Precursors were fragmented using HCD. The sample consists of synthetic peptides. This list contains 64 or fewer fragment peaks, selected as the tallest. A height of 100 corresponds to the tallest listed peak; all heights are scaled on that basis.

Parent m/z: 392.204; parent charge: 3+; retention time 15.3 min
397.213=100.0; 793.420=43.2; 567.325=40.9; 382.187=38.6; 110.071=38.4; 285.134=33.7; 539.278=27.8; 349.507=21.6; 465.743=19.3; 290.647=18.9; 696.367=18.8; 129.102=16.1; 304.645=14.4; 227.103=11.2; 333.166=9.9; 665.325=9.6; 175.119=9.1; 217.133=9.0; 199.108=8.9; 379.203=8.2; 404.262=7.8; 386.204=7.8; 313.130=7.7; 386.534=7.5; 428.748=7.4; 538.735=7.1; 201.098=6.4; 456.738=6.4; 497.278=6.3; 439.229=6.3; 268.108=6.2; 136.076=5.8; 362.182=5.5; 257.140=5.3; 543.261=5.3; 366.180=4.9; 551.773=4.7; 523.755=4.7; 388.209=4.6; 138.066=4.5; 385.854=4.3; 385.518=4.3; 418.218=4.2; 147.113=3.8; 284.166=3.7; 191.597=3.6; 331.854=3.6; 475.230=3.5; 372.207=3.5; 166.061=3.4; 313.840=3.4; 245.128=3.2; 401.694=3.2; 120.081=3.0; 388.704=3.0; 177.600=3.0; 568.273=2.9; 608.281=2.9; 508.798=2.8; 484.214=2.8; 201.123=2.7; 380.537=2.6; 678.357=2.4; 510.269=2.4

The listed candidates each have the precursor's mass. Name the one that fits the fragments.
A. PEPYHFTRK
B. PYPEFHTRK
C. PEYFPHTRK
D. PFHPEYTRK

PFHPEYTRK, choice D. Ion types: b and y; matched: 4 for A, 3 for B, 4 for C and 14 for D.

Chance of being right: 99%
Ion assignments: imm. H (110.07), imm. F (120.08), y1-H2O (129.10), imm. Y (136.08), y1 (147.11), b3++ (191.60), internal PE-CO (199.11), a2 (217.13), internal PE (227.10), b2 (245.13), internal FH-CO (257.14), y4++ (284.17), internal FH (285.13), b5++ (304.65), b3 (382.19), prec-H2O+++ (386.20), prec-NH3+++ (386.53), y6-H2O++ (388.21), y6-NH3++ (388.70), y6++ (397.21), y3 (404.26), y7-H2O++ (456.74), y7++ (465.74), y8++ (539.28), y4 (567.33), b5 (608.28), y5-H2O (678.36), y5 (696.37), y6 (793.42)